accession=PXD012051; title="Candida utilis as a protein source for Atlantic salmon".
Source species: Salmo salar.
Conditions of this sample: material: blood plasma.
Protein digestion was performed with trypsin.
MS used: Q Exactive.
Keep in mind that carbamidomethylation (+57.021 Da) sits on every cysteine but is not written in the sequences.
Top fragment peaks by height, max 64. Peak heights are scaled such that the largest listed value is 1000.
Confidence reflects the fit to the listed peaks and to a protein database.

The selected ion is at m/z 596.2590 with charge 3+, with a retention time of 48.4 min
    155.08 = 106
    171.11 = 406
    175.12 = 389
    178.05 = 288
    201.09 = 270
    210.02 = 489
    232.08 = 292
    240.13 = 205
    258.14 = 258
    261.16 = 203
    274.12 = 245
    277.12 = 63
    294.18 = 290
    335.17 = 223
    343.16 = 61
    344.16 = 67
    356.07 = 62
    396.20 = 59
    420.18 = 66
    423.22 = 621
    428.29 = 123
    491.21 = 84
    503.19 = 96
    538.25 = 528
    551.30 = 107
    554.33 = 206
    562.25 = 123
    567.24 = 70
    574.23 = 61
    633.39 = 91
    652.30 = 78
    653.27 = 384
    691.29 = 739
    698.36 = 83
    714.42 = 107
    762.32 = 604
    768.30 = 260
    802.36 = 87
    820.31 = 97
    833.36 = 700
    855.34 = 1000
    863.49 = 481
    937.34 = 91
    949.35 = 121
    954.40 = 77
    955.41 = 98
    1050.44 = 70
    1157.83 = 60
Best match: KMCAAEAAVSDDS[+27.9949]FEK
Estimated confidence: 0.90
Modifications: formylation on S13
Calculated monoisotopic mass: 1785.7550 Da
Error: +0.1 ppm
Bond coverage: 11 of 15
Source protein: Albumin 1 (alb1, P21848)
Location: 412-427
Species: Salmo salar
Neutral mass: 1785.755 Da
Fragment assignments:
- 855.34: y7
- 691.29: b6
- 833.36: b8
- 423.22: y3
- 762.32: b7
- 538.25: y4
- 171.11: internal AV
- 653.27: y5
- 232.08: internal CA
- 201.09: internal AE
- 768.30: y6
- 258.14: y2-18
- 562.25: b5
- 491.21: b4
- 954.40: y8
- 420.18: b3
- 277.12: internal FE
- 343.16: internal AAEA